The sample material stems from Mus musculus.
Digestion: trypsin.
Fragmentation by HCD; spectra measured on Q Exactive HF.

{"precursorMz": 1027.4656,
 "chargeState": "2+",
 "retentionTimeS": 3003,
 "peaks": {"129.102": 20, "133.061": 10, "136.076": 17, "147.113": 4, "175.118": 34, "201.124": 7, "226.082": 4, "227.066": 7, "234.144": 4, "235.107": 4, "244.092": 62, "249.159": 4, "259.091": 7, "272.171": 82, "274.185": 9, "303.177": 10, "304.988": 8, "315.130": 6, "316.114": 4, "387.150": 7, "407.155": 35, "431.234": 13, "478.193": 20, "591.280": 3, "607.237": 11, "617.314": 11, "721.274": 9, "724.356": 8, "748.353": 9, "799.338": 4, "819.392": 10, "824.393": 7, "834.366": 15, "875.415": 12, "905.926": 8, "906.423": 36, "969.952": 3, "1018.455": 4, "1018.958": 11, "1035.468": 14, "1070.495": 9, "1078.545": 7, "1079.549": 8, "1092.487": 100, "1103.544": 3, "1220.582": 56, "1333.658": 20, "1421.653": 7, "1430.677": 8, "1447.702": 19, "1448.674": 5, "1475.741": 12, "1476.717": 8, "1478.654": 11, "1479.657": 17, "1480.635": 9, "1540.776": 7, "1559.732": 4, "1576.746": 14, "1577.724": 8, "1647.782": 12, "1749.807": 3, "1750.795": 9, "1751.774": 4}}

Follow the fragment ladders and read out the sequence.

Neutral precursor mass: 2052.917 Da, from m/z 1027.4656 at charge 2+.

In the y series, reading runs from the C-terminus and begins at water plus a proton (19.018):
y1 175.118: +156.100 = R
y2 303.177: +128.059 = Q
y3 431.234: +128.057 = Q
y4 617.314: +186.080 = W
y5 748.353: +131.039 = M
y6 819.392: +71.039 = A
y7 906.423: +87.031 = S
y8 1035.468: +129.045 = E
y9 1092.487: +57.019 = G
y10 1220.582: +128.095 = K
y11 1333.658: +113.076 = L/I
y12 1447.702: +114.044 = N
y13 1576.746: +129.044 = E
y14 1647.782: +71.036 = A
Step from the last y ion to MH+: 406.14 = a gap of unknown composition

Stepping through the b ions from the N-terminus, beginning from a proton (1.007):
b2 244.092: +243.085 = a gap that fits D + Q, or E + N, or G + W (order open)
b3 407.155: +163.063 = Y
b4 478.193: +71.038 = A
b5 607.237: +129.044 = E
b6 721.274: +114.037 = N
b7 834.366: +113.092 = L/I
b ion 1751.774: +917.408 = a gap of unknown composition
Final b -> MH+ less water: 284.14 = a gap that fits F + H (order open)

These steps get as far as {243.085}YAENLKGESAMWQQR, leaving the gaps open. Each L may be isoleucine.

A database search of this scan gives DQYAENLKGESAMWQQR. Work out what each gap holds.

243.085 = DQ (calculated 243.086)
Its calculated mass is 2052.932 Da, and the precursor gives 2052.917.

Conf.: 0.99
Fragment assignments: [(136.076, "Y immonium"), (175.118, "y1"), (226.082, "b2-H2O"), (227.066, "b2-NH3"), (235.107, "int(YA)"), (244.092, "b2"), (303.177, "y2"), (315.130, "int(AEN)"), (407.155, "b3"), (431.234, "y3"), (478.193, "b4"), (607.237, "b5"), (617.314, "y4"), (721.274, "b6"), (724.356, "y12²⁺"), (748.353, "y5"), (819.392, "y6"), (824.393, "y14²⁺"), (834.366, "b7"), (905.926, "y15²⁺"), (906.423, "y7"), (969.952, "y16²⁺"), (1018.455, "prec-H2O²⁺"), (1018.958, "prec-NH3²⁺"), (1035.468, "y8"), (1092.487, "y9"), (1220.582, "y10"), (1333.658, "y11"), (1430.677, "y12-NH3"), (1447.702, "y12"), (1559.732, "y13-NH3"), (1576.746, "y13"), (1647.782, "y14"), (1751.774, "b15")]